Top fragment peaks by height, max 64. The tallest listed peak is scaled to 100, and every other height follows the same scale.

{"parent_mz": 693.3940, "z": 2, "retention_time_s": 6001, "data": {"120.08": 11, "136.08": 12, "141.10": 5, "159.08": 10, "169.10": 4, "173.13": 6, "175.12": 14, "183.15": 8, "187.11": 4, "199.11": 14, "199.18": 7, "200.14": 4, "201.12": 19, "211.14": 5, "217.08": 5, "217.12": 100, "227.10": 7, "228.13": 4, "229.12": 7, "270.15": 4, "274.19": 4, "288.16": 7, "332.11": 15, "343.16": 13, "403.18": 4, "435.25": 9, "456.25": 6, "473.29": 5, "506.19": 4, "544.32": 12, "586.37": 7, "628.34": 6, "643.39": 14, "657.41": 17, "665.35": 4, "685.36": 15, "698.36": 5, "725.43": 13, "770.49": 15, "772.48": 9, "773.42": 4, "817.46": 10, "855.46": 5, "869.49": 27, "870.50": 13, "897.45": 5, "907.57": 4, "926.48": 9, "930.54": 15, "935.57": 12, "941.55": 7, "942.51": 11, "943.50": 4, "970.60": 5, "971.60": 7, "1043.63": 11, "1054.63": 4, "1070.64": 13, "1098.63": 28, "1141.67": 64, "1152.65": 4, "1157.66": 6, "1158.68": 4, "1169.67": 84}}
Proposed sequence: DLNLLRPIYAPT
Estimated confidence: 0.99
Modifications: none | Calculated monoisotopic mass: 1384.7715 Da | Mass error: +1.4 ppm | Bonds covered: 8 of 11 | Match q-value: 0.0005 | Protein match: S-adenosylmethionine synthase (metK, P9WGV1) | Organism: Mycobacterium tuberculosis | Neutral mass: 1384.773 Da | Specificity: one end was not made by the enzyme | Order not fixed by the main ion series: D1-L2, P7-I8, P11-T12
Peak assignments:
217.12  y2
288.16  y3
817.46  y7
930.54  y8
1043.63  y9
1157.66  y10
229.12  b2
343.16  b3
456.25  b4
725.43  b6
935.57  b8
1098.63  b9
1169.67  b10
199.11  y2-18
270.15  y3-18
1152.65  b10-17
201.12  a2
1070.64  a9
1141.67  a10
141.10  internal AP-28
169.10  internal AP
183.15  internal PI-28
200.14  internal LN-28
211.14  internal PI
228.13  internal LN
136.08  imm Y

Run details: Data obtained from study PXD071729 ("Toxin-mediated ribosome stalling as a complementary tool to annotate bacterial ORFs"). The specimen is from Mycobacterium tuberculosis H37Rv. Proteins were subjected to digestion with trypsin. The instrument used was Orbitrap Eclipse.